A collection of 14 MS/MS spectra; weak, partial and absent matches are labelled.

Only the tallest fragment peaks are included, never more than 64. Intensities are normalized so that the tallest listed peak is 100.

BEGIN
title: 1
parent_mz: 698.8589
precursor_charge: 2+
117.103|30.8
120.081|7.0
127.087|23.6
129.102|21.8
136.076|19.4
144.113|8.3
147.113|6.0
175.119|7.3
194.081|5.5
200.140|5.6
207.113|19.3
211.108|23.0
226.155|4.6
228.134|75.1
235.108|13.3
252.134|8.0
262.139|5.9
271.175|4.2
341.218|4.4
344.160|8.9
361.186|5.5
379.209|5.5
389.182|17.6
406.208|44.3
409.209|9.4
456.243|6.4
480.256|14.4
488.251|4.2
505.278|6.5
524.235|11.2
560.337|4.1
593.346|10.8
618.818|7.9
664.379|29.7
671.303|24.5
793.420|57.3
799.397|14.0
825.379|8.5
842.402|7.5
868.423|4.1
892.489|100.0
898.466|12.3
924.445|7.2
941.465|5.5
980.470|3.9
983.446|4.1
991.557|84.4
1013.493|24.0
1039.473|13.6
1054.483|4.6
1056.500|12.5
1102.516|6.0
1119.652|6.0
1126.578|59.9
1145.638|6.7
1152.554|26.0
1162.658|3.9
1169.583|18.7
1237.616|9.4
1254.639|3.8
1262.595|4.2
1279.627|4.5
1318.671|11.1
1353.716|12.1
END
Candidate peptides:
  VQLDVK[+43.0058]FDFDK (probable, 90%)
Error: -0.1 ppm
Intensity explained: 29%
Source protein: Outer membrane porin F (oprF, P13794)
Stretches of unproven order: V1-Q2
Labelled peaks:
- 120.081: F immonium
- 129.102: y1-H2O
- 147.113: y1
- 200.140: a2
- 211.108: b2-NH3
- 228.134: b2
- 262.139: y2
- 341.218: b3
- 409.209: y3
- 456.243: b4
- 524.235: y4
- 671.303: y5
- 825.379: y6-NH3
- 842.402: y6
- 924.445: y7-NH3
- 941.465: y7
- 1039.473: y8-NH3
- 1056.500: y8
- 1152.554: y9-NH3
- 1169.583: y9
- 1279.627: y10-H2O

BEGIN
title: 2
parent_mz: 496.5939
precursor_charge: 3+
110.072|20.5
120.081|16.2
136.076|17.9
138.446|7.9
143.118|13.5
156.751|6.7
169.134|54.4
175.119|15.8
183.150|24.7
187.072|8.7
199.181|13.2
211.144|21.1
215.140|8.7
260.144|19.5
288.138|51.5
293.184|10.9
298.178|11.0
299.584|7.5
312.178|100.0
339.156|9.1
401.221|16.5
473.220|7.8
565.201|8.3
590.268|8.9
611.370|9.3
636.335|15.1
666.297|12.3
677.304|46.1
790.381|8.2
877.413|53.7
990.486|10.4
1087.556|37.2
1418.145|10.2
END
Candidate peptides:
  [+43.0058]-LMLPLSLSYDHR (probable, 85%)
Error: -0.2 ppm
Intensity explained: 71%
Source protein: Dihydrolipoyllysine-residue acetyltransferase component of pyruvate dehydrogenase complex (aceF, Q59638)
Stretches of unproven order: L1-M2, Y9-D10
Labelled peaks:
- 110.072: H immonium
- 136.076: Y immonium
- 175.119: y1
- 183.150: internal-LP-CO
- 211.144: internal-LP
- 260.144: a2
- 288.138: b2
- 298.178: internal-PLS
- 312.178: y2
- 339.156: y5^2+
- 401.221: b3
- 590.268: y4
- 611.370: b5
- 677.304: y5
- 790.381: y6
- 877.413: y7
- 990.486: y8
- 1087.556: y9

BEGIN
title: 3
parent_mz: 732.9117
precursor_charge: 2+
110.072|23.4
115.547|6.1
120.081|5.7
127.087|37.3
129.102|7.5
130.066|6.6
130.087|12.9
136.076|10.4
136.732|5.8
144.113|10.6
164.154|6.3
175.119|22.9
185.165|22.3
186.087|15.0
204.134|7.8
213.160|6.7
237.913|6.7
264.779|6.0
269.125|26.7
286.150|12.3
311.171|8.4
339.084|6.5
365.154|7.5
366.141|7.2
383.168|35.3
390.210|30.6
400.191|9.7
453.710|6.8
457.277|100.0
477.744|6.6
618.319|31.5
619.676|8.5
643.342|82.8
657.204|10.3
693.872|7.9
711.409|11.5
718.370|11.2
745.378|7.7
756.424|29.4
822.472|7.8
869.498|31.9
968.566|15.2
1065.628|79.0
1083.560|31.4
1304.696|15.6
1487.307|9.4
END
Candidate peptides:
  K[+43.0058]NNPVLIGEPGVGK (probable, 90%)
Error: -0.5 ppm
Intensity explained: 58%
Stretches of unproven order: K1-N2, G8-E9, P10-V12, G13-K14
Labelled peaks:
- 129.102: y1-H2O
- 130.087: y1-NH3
- 144.113: a1
- 185.165: internal-VL-CO
- 204.134: y2
- 213.160: internal-VL
- 269.125: b2-NH3
- 286.150: b2
- 311.171: internal-NPV
- 383.168: b3-NH3
- 400.191: b3
- 457.277: y5
- 643.342: y7
- 756.424: y8
- 822.472: b7
- 869.498: y9
- 968.566: y10
- 1065.628: y11

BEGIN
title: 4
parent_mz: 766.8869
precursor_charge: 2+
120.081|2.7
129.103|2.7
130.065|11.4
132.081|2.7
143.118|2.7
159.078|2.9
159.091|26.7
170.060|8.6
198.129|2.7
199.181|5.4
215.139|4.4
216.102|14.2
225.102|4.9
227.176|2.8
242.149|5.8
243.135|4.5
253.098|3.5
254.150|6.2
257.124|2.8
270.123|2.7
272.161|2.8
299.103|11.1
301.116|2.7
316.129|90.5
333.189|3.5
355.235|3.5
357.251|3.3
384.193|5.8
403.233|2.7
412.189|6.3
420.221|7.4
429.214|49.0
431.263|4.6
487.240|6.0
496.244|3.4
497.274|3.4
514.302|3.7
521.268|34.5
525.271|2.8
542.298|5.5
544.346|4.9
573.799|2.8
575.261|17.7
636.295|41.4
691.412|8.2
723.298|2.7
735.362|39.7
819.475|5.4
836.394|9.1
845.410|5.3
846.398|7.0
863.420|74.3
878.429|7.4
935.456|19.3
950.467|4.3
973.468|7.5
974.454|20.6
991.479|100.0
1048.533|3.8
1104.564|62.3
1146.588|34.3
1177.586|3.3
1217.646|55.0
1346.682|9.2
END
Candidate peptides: unidentified

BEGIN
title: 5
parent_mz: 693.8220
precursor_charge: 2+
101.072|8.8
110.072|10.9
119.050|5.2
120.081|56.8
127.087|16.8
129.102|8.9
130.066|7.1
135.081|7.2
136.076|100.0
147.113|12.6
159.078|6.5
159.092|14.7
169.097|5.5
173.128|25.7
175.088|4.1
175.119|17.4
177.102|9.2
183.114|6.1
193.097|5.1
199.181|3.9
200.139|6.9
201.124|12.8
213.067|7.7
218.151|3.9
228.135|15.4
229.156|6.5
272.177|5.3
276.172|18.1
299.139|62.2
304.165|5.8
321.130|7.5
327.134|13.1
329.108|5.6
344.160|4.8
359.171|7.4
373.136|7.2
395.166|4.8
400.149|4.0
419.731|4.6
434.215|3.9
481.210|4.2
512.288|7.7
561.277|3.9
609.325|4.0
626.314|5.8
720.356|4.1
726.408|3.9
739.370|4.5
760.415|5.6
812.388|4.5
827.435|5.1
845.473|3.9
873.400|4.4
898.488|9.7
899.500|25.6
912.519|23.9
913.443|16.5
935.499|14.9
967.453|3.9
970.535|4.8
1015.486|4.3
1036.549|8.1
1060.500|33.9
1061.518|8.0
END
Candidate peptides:
  YYFTE[+57.0215]NFFAK (favoured, 75%)
Labelled peaks:
- 120.081: F immonium
- 129.102: y1-H2O
- 136.076: Y immonium
- 147.113: y1
- 200.139: y2-H2O
- 201.124: y2-NH3
- 218.151: y2
- 299.139: a2
- 327.134: b2
- 512.288: y4
- 812.388: y6
- 913.443: y7
- 1060.500: y8

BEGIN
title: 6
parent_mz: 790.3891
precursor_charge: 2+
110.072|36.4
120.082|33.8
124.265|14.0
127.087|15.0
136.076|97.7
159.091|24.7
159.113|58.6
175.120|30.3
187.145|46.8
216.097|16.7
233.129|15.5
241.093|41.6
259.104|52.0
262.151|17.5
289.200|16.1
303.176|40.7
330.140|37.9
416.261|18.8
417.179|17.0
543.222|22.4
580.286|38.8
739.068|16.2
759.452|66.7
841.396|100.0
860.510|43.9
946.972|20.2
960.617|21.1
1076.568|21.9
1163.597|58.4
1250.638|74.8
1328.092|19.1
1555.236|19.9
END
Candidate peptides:
  [+43.0058]-SQASSTDTPFVIAGR (probable, 90%)
Error: -0.1 ppm
Intensity explained: 47%
Source protein: Thiazole synthase (thiG, Q9I6B4)
Stretches of unproven order: S1-Q2, T6-D7, P9-V11, A13-G14
Labelled peaks:
- 120.082: F immonium
- 175.120: y1
- 241.093: b2-H2O
- 259.104: b2
- 303.176: y3
- 330.140: b3
- 416.261: y4
- 417.179: b4
- 759.452: y7
- 860.510: y8
- 1076.568: y10
- 1163.597: y11
- 1250.638: y12

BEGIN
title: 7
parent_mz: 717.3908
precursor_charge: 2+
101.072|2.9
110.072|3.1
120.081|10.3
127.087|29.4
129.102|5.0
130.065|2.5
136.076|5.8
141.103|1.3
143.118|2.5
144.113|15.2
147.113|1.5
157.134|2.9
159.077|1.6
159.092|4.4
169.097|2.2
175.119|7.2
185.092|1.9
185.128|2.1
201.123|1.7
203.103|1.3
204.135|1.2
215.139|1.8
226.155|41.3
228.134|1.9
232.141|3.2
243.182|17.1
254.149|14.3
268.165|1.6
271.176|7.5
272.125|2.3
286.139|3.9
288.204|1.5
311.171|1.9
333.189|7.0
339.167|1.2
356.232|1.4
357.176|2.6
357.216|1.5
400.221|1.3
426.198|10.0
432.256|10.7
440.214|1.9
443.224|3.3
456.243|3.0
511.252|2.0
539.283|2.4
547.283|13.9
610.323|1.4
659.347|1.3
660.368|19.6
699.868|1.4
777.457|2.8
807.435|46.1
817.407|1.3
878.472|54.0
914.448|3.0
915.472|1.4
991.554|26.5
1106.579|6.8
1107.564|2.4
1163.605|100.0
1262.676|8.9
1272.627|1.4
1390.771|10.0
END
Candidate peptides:
  K[+43.0058]VGDLAFLDVTGR (probable, 85%)
  [+43.0058]-KVGDLAFLDVTGR (outside chance, 5%)
Error: -0.3 ppm
Intensity explained: 73%
Source protein: cAMP-activated global transcriptional regulator Vfr (vfr, P55222)
Stretches of unproven order: none
Labelled peaks under the best match:
- 120.081: F immonium
- 144.113: a1
- 157.134: internal-LA-CO
- 159.077: internal-TG
- 175.119: y1
- 185.128: internal-LA
- 201.123: internal-VT
- 232.141: y2
- 243.182: a2
- 254.149: b2-NH3
- 271.176: b2
- 272.125: internal-VGD
- 286.139: internal-GDL
- 311.171: b3-NH3
- 333.189: y3
- 357.176: internal-GDLA
- 426.198: b4-NH3
- 432.256: y4
- 443.224: b4
- 539.283: b5-NH3
- 547.283: y5
- 610.323: b6-NH3
- 660.368: y6
- 807.435: y7
- 878.472: y8
- 991.554: y9
- 1106.579: y10
- 1163.605: y11
- 1262.676: y12

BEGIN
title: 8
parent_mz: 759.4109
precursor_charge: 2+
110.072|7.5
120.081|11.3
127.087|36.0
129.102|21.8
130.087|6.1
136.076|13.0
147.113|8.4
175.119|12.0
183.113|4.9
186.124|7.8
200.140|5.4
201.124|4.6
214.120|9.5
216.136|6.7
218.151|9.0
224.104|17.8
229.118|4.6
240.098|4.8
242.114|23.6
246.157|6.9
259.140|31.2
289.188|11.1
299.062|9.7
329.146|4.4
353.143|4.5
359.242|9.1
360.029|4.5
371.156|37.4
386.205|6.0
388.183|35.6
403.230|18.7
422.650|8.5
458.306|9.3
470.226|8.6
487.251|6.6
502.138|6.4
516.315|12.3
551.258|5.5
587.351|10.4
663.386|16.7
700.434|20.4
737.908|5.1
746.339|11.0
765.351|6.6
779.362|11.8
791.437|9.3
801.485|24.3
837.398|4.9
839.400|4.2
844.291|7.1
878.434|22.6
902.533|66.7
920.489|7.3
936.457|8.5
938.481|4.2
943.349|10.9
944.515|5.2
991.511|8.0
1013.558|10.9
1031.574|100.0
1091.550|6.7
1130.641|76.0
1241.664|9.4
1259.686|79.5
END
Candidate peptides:
  SK[+43.0058]EVETTIEVLAR (probable, 85%)
Error: -1.6 ppm
Intensity explained: 59%
Stretches of unproven order: S1-K2
Labelled peaks:
- 175.119: y1
- 201.124: internal-EV-CO
- 229.118: internal-EV
- 242.114: b2-NH3
- 246.157: y2
- 259.140: b2
- 359.242: y3
- 371.156: b3-NH3
- 388.183: b3
- 458.306: y4
- 470.226: b4-NH3
- 487.251: b4
- 587.351: y5
- 700.434: y6
- 801.485: y7
- 902.533: y8
- 1013.558: y9-H2O
- 1031.574: y9
- 1130.641: y10
- 1241.664: y11-H2O
- 1259.686: y11

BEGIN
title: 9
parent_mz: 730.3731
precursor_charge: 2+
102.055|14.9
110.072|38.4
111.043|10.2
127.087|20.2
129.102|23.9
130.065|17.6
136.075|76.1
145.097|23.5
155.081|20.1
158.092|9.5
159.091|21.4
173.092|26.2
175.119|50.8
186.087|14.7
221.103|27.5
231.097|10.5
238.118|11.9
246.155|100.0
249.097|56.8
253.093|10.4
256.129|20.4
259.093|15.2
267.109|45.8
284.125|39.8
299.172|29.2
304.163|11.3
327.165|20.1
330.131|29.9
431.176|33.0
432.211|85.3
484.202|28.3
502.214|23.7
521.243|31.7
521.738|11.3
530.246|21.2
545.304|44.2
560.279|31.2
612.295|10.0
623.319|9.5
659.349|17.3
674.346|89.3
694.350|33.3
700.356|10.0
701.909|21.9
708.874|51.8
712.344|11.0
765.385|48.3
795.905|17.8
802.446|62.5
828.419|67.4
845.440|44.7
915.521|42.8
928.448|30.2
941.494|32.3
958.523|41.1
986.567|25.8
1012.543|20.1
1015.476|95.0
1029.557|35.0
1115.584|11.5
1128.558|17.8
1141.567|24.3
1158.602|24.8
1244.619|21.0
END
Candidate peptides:
  ATEEAIK[+43.0058]ELQER (probable, 90%)
Error: +0.1 ppm
Intensity explained: 35%
Stretches of unproven order: A1-T2, L9-Q10
Labelled peaks:
- 102.055: E immonium
- 145.097: a2
- 155.081: b2-H2O
- 158.092: y1-NH3
- 173.092: b2
- 175.119: y1
- 284.125: b3-H2O
- 304.163: y2
- 330.131: internal-EEA
- 431.176: b4
- 484.202: b5-H2O
- 502.214: b5
- 545.304: y4
- 674.346: y5
- 828.419: y6-NH3
- 845.440: y6
- 941.494: y7-NH3
- 958.523: y7
- 1012.543: y8-NH3
- 1029.557: y8
- 1158.602: y9

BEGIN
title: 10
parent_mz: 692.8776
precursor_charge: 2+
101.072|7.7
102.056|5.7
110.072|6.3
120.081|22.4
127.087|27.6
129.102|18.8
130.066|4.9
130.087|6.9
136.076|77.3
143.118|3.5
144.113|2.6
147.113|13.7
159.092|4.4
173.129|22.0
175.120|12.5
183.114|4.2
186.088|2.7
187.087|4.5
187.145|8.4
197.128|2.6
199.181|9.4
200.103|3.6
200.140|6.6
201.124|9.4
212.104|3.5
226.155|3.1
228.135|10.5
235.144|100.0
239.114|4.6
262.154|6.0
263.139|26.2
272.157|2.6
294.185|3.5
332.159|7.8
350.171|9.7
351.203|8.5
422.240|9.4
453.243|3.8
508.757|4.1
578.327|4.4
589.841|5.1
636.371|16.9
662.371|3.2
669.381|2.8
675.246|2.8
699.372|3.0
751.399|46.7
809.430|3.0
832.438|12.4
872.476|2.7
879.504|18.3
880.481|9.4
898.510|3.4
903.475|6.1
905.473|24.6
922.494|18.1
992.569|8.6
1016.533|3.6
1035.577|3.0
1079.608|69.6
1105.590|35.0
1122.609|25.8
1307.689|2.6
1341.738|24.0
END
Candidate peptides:
  YVSLK[+43.0058]DTIAGFK (probable, 90%)
Error: +0.6 ppm
Intensity explained: 61%
Source protein: ATP synthase subunit beta (atpD, Q9HT20)
Stretches of unproven order: Y1-V2, T7-I8
Labelled peaks:
- 120.081: F immonium
- 129.102: y1-H2O
- 130.087: y1-NH3
- 136.076: Y immonium
- 147.113: y1
- 173.129: internal-SL-CO
- 183.114: internal-SL-H2O
- 201.124: internal-SL
- 235.144: a2
- 263.139: b2
- 294.185: y2
- 332.159: b3-H2O
- 350.171: b3
- 351.203: y3
- 422.240: y4
- 453.243: y8-NH3^2+
- 636.371: y6
- 751.399: y7
- 905.473: y8-NH3
- 922.494: y8
- 1016.533: b9-H2O
- 1035.577: y9
- 1105.590: y10-NH3
- 1122.609: y10

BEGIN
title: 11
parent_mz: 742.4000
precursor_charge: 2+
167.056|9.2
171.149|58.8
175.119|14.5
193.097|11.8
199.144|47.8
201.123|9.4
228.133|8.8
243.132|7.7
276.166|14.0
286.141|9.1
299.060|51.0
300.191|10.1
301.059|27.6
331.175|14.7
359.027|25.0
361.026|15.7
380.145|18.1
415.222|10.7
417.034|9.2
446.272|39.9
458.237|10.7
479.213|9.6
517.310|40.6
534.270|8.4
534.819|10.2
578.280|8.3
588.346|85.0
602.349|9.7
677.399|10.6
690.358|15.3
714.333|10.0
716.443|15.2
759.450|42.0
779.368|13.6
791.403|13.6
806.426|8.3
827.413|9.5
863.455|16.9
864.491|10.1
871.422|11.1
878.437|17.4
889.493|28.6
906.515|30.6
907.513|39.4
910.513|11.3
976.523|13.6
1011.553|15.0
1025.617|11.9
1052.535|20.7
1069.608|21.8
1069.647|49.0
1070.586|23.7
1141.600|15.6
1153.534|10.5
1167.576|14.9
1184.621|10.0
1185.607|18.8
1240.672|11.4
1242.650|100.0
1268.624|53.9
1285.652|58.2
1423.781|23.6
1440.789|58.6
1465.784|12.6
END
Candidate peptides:
  VVTDYFK[+43.0058]AAGLTR (probable, 90%)
Error: +1.6 ppm
Intensity explained: 42%
Source protein: Aconitate hydratase A (acnA, Q9I3F5)
Stretches of unproven order: G10-L11
Labelled peaks:
- 171.149: a2
- 175.119: y1
- 199.144: b2
- 201.123: internal-VT
- 276.166: y2
- 300.191: b3
- 380.145: internal-TDY
- 415.222: b4
- 446.272: y4
- 479.213: internal-VTDY
- 517.310: y5
- 578.280: b5
- 588.346: y6
- 759.450: y7
- 878.437: b7-H2O
- 889.493: y8-NH3
- 906.515: y8
- 1167.576: y10-NH3
- 1268.624: y11-NH3
- 1285.652: y11

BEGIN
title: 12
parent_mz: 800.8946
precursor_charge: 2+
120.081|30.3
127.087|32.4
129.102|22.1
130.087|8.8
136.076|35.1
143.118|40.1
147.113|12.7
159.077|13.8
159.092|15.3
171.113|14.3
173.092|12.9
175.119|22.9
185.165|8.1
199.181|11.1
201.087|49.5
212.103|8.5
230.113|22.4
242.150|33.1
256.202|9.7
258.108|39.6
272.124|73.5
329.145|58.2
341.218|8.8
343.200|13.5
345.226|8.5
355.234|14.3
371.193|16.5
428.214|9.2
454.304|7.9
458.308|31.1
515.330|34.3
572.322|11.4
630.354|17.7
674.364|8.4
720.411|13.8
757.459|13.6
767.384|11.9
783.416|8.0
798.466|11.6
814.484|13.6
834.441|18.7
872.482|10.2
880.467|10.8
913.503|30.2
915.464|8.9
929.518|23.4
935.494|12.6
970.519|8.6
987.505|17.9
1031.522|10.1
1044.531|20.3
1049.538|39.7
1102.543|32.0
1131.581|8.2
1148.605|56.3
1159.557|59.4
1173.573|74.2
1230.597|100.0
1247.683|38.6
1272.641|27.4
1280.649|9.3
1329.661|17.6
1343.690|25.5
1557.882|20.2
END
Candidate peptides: unassigned

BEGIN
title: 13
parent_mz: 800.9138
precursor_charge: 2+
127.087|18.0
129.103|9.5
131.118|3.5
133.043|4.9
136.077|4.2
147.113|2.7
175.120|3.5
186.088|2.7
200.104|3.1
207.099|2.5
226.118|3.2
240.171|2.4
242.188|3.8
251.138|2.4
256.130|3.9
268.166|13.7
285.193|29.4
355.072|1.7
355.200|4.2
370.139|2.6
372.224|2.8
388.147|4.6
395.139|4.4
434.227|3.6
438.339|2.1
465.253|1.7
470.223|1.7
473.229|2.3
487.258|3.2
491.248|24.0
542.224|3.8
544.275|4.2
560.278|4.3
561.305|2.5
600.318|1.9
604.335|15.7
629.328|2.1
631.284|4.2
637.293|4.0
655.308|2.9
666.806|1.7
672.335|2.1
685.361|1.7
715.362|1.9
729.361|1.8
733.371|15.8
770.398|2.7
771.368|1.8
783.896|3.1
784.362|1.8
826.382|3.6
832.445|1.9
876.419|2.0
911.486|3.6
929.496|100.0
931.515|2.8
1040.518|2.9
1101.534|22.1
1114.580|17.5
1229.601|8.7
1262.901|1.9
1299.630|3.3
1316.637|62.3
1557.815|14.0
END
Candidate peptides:
  LK[+43.0058]SDGQPVEIGGTEK (probable, 90%)
Error: +1.6 ppm
Intensity explained: 69%
Source protein: Leucine--tRNA ligase (leuS, Q9HX33)
Stretches of unproven order: L1-K2, G12-E14
Labelled peaks:
- 129.103: y1-H2O
- 147.113: y1
- 186.088: internal-GQ
- 226.118: internal-QP
- 268.166: b2-NH3
- 285.193: b2
- 355.200: b3-NH3
- 372.224: b3
- 388.147: internal-SDGQ
- 434.227: y4
- 465.253: y9^2+
- 470.223: b4-NH3
- 487.258: b4
- 491.248: y5
- 544.275: b5
- 604.335: y6
- 655.308: b6-NH3
- 672.335: b6
- 715.362: y7-H2O
- 733.371: y7
- 832.445: y8
- 911.486: y9-H2O
- 929.496: y9
- 1040.518: y10-NH3
- 1114.580: y11
- 1229.601: y12
- 1316.637: y13

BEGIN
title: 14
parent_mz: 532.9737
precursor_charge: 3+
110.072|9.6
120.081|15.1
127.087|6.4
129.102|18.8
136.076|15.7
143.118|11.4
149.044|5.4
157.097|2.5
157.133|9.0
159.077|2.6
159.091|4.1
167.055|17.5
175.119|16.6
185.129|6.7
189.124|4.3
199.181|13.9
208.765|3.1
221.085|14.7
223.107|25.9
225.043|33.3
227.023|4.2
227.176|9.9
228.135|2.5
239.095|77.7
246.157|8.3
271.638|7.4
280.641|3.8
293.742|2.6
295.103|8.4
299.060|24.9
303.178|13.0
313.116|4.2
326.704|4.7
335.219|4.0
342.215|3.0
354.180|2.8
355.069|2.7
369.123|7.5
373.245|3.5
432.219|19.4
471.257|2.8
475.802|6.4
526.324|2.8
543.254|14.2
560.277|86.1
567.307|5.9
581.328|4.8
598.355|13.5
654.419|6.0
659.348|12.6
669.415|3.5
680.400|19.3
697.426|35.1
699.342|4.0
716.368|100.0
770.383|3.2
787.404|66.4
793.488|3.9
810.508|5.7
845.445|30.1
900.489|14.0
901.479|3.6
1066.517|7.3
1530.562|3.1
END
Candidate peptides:
  LLEK[+43.0058]AVLAGVQEQR (probable, 85%)
Error: -0.1 ppm
Intensity explained: 57%
Stretches of unproven order: E3-A5
Labelled peaks:
- 129.102: internal-GV-CO
- 157.097: internal-GV
- 157.133: internal-LA-CO
- 175.119: y1
- 185.129: internal-LA
- 199.181: a2
- 227.176: b2
- 228.135: internal-VQ
- 271.638: y4-H2O^2+
- 280.641: y4^2+
- 303.178: y2
- 342.215: internal-K[+43.0058]AV
- 432.219: y3
- 471.257: internal-EK[+43.0058]AV
- 543.254: y4-NH3
- 560.277: y4
- 581.328: b5-NH3
- 598.355: b5
- 659.348: y5
- 680.400: b6-NH3
- 697.426: b6
- 699.342: y6-NH3
- 716.368: y6
- 770.383: y7-NH3
- 787.404: y7
- 793.488: b7-NH3
- 810.508: b7
- 900.489: y8

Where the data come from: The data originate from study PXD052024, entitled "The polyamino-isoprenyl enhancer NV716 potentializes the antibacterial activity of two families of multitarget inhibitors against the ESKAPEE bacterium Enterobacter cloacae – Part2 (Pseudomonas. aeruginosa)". The analysed material came from Pseudomonas aeruginosa BWHPSA046. Lysate (1 mg/mL) incubated with CyC32yne 200 µM or DMSO overnight; click reaction with desthiobiotin-PEG3-azide; acetone precipitation; streptavidin enrichment; in-gel trypsin digestion; nanoLC-MS/MS on Q Exactive Plus (HCD). Protease: trypsin. Spectra were acquired on Q Exactive Plus. Fragments with a clear isotope pattern were recalculated as singly charged ions.